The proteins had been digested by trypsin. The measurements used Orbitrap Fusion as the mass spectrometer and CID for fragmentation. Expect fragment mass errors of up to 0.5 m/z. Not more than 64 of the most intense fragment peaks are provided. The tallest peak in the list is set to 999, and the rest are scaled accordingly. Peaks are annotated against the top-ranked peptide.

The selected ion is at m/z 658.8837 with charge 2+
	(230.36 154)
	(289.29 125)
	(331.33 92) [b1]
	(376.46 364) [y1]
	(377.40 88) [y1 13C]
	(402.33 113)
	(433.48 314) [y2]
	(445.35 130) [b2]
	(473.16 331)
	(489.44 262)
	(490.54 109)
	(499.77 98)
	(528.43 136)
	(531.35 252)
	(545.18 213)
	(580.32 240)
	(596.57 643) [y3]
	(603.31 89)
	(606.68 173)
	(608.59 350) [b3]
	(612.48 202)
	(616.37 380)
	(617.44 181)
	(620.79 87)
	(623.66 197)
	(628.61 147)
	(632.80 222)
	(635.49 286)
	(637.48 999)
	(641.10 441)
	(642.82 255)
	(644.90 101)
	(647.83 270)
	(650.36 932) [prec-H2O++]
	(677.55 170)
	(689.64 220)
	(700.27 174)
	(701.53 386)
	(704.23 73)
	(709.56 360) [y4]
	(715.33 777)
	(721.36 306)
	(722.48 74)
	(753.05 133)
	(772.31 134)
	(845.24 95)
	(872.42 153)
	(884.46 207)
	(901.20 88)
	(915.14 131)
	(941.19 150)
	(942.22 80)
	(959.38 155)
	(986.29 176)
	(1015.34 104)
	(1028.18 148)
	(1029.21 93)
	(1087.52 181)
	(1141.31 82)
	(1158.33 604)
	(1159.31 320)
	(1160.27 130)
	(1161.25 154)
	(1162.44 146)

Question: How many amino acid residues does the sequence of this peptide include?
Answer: It contains 7 residues.

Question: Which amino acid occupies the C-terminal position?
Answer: Lysine (K)

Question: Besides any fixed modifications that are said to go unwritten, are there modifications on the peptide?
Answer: Yes, the peptide is modified: a TMT 6/10/11-plex tag on the N-terminus and a TMT 6/10/11-plex tag on K7.

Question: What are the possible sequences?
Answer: (+229.16)-TNYLYGK(+229.16) [0.98]

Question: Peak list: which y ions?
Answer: y1, y2, y3 and y4.

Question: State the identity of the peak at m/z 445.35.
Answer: The signal at m/z 445.35 corresponds to b2, namely the first 2 residues (TN), charge 1+.

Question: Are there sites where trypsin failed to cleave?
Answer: No missed sites.